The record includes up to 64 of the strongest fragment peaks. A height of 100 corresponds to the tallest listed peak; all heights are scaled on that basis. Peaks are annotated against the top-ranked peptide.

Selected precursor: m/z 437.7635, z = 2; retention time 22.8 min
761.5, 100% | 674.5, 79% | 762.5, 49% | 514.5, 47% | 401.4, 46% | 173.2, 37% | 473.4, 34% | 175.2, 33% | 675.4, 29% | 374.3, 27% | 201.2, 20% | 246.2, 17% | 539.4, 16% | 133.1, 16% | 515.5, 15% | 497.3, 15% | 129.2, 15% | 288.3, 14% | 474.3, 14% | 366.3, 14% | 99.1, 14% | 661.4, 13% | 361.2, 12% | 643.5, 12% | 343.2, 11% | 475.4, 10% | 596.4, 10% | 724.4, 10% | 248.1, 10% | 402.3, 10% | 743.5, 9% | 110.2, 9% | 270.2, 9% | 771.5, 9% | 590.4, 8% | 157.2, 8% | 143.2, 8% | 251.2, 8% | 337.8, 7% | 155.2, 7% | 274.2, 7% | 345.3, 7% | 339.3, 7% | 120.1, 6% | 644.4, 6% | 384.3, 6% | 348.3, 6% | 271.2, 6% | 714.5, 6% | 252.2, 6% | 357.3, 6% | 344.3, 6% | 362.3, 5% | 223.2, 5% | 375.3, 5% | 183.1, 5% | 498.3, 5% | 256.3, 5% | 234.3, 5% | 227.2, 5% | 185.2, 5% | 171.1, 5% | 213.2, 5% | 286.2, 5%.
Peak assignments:
y1-H2O: 157.2
a2: 173.2
y1: 175.2
b2-H2O: 183.1
b2: 201.2
y2-H2O: 270.2
y2: 288.3
y5²⁺: 337.8
b3-H2O: 343.2
b3: 361.2
y3-NH3: 384.3
y3: 401.4
y3 M+1: 402.3
y4: 514.5
y4 M+1: 515.5
y5: 674.5
y5 M+1: 675.4
y6-H2O: 743.5
y6: 761.5
y6 M+1: 762.5
Rank 1: LSC(+57.02)ILLR
Confidence: 99%
Modified residues: carbamidomethylation on C3 | Formula: C38H71N11O10S | Calculated mass: 873.5106 Da | Error: +2.1 ppm | Share of listed intensity explained: 57% | Bonds covered: 6 of 6 | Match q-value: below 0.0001 | Precursor neutral mass: 873.512 Da

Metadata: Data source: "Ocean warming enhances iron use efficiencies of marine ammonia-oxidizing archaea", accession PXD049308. The sample was taken from Nitrosopumilus maritimus SCM1. Peptides were produced with trypsin as the protease. Instrument for these spectra: Orbitrap Fusion. Fragments were measured at unit resolution, so match them within 0.5 m/z.